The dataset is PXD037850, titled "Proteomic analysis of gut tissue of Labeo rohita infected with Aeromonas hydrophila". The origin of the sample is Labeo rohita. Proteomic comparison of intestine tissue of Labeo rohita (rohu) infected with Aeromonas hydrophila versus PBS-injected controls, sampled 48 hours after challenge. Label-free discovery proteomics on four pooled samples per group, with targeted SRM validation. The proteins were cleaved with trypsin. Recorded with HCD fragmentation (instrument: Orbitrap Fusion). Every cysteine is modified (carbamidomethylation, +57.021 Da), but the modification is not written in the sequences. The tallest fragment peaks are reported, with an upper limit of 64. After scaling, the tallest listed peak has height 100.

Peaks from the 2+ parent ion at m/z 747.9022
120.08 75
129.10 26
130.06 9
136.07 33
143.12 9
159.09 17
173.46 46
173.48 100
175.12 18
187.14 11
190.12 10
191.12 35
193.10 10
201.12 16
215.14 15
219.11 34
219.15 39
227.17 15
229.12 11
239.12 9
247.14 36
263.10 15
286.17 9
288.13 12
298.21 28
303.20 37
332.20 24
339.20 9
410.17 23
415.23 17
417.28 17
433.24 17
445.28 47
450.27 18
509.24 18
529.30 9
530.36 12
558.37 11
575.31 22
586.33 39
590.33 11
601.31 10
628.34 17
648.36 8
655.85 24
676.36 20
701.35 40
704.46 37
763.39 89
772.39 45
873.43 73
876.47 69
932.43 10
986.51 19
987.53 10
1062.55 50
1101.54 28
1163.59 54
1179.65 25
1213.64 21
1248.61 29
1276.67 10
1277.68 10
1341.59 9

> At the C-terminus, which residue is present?
Arginine (R).

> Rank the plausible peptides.
#1 AFITWLSTGETIR	99%

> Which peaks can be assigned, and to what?
120.08,Imm-F
159.09,Imm-W
175.12,y1
191.12,a2
219.11,b2
332.20,b3
415.23,b4-H2O
433.24,b4
575.31,y5
676.36,y6
763.39,y7
876.47,y8
1062.55,y9
1163.59,y10
1276.67,y11
1277.68,y11 13C

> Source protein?
Transducin beta 2 (ROHU_019954, A0A498NA28), residues 146 to 158.

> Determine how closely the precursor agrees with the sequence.
The error is +1.3 ppm, given a calculated m/z of 747.9012.

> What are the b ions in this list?
b2, b3 and b4.

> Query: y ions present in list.
y1, y5, y6, y7, y8, y9, y10 and y11.